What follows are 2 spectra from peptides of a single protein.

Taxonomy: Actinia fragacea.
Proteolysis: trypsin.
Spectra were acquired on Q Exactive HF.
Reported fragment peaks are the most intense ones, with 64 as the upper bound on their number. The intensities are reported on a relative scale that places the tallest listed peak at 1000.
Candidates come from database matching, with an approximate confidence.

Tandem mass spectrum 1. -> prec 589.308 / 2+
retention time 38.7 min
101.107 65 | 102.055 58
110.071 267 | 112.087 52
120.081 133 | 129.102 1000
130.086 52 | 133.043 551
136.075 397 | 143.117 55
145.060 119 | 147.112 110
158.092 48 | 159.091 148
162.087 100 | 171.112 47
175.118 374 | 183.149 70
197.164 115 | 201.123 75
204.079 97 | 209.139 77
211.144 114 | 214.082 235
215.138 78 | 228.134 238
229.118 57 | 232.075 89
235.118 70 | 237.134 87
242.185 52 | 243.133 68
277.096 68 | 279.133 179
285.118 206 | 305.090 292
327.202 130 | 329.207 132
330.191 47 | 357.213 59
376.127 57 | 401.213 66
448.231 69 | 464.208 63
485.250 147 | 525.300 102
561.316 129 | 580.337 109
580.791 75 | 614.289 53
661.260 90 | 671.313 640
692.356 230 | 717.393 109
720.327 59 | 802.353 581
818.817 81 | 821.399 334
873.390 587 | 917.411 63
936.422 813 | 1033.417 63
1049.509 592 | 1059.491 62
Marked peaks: a1 (101.107), imm(E) (102.055), imm(R-NH3) (112.087), imm(C(cam)) (133.043), y1-NH3 (158.092), y1 (175.118), b4-NH3^2+ (235.118), b2 (242.185), b3 (357.213), y3 (448.231), y4 (561.316), p-NH3^2+ (580.791), y5 (692.356), y6 (821.399), y7 (936.422), y8 (1049.509)
Peptide call: KLDEMLLC[Carbamidomethyl]R (0.99)

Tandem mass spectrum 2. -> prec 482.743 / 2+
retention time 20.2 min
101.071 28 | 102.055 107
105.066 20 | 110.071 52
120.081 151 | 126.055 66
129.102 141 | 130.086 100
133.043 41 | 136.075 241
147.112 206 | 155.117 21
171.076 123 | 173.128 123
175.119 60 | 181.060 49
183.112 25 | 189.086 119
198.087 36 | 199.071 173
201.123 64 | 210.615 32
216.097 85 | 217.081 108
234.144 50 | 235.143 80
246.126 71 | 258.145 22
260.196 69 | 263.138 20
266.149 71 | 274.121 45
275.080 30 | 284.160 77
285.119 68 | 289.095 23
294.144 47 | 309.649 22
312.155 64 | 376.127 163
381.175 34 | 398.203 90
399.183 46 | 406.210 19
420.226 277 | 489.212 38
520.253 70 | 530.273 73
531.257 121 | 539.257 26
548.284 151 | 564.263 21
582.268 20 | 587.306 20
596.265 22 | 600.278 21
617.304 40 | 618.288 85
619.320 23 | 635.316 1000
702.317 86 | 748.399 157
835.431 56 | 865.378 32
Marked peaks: imm(Q) (101.071), a1 (102.055), y1-H2O (129.102), y1-NH3 (130.086), imm(C(cam)) (133.043), y1 (147.112), internal-SI-CO (173.128), internal-SI-H2O (183.112), a2 (189.086), internal-SQ-H2O (198.087), b2-H2O (199.071), internal-SI (201.123), internal-SQ (216.097), b2 (217.081), internal-C[Carbamidomethyl]I-CO (246.126), y2 (260.196), internal-C[Carbamidomethyl]I (274.121), internal-QC[Carbamidomethyl] (289.095), y5-NH3^2+ (309.649), b3-H2O (312.155), internal-SQC[Carbamidomethyl] (376.127), b4-H2O (399.183), y3 (420.226), internal-ISQC[Carbamidomethyl] (489.212), y4-H2O (530.273), y4-NH3 (531.257), y4 (548.284), y5-H2O (617.304), y5-NH3 (618.288), y5 (635.316), y6 (748.399), y7 (835.431)
Peptide call: ESISQC[Carbamidomethyl]IK (0.99)

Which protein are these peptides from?
ATP synthase subunit b (LOC116289909, A0A6P8HAR8, Actinia tenebrosa).

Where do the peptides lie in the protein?
KLDEMLLCR (146-154), ESISQCIK (225-232).

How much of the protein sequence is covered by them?
Coverage = 17/241 residues = 7%.